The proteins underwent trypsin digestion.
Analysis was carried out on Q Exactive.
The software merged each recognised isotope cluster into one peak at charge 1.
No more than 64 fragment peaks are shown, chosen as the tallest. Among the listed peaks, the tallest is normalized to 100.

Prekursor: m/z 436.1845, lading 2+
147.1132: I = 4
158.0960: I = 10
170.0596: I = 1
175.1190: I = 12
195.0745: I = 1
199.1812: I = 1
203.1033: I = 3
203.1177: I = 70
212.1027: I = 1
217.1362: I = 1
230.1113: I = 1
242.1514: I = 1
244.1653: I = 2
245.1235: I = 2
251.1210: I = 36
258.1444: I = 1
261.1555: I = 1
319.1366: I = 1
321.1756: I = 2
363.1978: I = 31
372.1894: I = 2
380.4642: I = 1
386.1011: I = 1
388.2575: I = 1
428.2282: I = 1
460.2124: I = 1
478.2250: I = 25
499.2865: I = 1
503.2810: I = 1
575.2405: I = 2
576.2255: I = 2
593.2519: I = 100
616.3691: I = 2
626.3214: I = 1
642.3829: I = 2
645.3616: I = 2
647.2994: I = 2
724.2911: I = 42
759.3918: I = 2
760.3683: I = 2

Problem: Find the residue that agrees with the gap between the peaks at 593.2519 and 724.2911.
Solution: The match is methionine (M): gap 131.0392, residue mass 131.0405.

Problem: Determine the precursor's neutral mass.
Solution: Take the m/z, subtract 1.00728, multiply what remains by 2, and you get 870.354 Da.

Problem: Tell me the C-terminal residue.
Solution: Arginine, symbol R.

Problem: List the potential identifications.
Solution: FMDDTSR - very strong, 99%

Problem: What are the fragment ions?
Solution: 593.2519 [y5], 724.2911 [y6], 251.1210 [a2], 363.1978 [y3], 478.2250 [y4], 175.1190 [y1], 575.2405 [y5-H2O], 576.2255 [y5-NH3], 245.1235 [y2-NH3], 460.2124 [y4-H2O]

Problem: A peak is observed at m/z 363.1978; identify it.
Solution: The signal at m/z 363.1978 corresponds to y3, namely the last 3 residues (TSR), charge 1+.

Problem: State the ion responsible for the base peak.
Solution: Peak m/z 593.2519 -> y5: the last 5 residues (DDTSR), charge 1+.